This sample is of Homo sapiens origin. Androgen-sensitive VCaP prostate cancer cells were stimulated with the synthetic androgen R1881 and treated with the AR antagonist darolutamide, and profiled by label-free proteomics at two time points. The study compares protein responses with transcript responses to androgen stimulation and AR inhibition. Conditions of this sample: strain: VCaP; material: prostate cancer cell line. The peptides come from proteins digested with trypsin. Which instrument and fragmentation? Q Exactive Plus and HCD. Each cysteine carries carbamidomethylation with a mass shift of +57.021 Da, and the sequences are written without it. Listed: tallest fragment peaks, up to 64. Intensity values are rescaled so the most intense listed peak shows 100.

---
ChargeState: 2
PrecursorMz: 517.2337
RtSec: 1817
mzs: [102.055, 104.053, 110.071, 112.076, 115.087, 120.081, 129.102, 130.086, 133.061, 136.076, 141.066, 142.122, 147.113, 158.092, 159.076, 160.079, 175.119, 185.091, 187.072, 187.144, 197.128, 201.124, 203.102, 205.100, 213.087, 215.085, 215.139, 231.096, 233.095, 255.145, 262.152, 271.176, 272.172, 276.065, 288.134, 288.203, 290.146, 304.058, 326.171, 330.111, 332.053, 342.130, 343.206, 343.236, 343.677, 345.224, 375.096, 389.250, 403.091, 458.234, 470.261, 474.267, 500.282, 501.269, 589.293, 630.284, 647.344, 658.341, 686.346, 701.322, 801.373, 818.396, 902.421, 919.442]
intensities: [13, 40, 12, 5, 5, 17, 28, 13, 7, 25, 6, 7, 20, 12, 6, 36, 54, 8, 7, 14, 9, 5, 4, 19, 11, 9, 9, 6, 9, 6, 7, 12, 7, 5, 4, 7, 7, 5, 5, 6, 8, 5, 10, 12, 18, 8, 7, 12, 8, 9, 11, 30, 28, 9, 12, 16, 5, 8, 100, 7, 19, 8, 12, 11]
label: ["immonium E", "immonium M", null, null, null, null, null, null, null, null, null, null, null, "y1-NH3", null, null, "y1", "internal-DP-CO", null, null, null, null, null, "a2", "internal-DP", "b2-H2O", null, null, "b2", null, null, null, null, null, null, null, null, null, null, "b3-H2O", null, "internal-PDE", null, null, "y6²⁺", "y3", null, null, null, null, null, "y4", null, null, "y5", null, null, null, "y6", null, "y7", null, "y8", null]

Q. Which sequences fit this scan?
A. MTDPDEVAR
Confidence: high